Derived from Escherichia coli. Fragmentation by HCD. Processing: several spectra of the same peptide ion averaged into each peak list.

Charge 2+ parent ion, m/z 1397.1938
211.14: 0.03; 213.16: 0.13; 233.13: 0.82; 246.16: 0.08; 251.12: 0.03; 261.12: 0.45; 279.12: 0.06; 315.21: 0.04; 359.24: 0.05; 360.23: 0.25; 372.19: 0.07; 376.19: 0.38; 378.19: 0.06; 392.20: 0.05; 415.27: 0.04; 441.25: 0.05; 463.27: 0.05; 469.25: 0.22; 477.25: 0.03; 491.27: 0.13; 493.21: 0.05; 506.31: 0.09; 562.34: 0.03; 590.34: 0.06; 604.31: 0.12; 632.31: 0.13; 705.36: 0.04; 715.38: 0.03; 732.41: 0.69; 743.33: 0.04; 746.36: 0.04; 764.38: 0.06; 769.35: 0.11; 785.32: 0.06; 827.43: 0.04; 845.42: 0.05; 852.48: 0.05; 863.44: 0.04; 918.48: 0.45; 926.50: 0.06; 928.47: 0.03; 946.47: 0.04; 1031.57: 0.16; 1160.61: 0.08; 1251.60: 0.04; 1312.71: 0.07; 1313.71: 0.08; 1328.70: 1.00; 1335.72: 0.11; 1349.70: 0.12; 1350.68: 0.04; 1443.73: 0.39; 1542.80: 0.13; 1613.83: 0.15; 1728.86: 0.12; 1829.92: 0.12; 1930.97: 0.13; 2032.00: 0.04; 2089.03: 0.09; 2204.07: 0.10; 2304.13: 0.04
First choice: VLFMVDGTTTDAVDPAEIWPEFIAR
Conf.: 0.99
Mods: none; Bonds covered: 20 of 24; Organism: Escherichia coli; Order not fixed by the main ion series: V1-L2, P15-A16, P20-E21, A24-R25
Fragment annotation:
213.16: b2
246.16: y2
251.12: int. FM-CO
279.12: int. FM
359.24: y3
360.23: b3
378.19: int. FMV
392.20: int. LFM
463.27: a4
491.27: b4
493.21: int. FMVD
506.31: y4
562.34: a5
590.34: b5
705.36: b6
715.38: y6-NH3
732.41: y6
845.42: b8-H2O
863.44: b8
918.48: y7
946.47: b9-H2O
1031.57: y8
1160.61: y9
1251.60: b12
1328.70: y11
1443.73: y12
1542.80: y13
1613.83: y14
1728.86: y15
1829.92: y16
1930.97: y17
2032.00: y18
2089.03: y19
2204.07: y20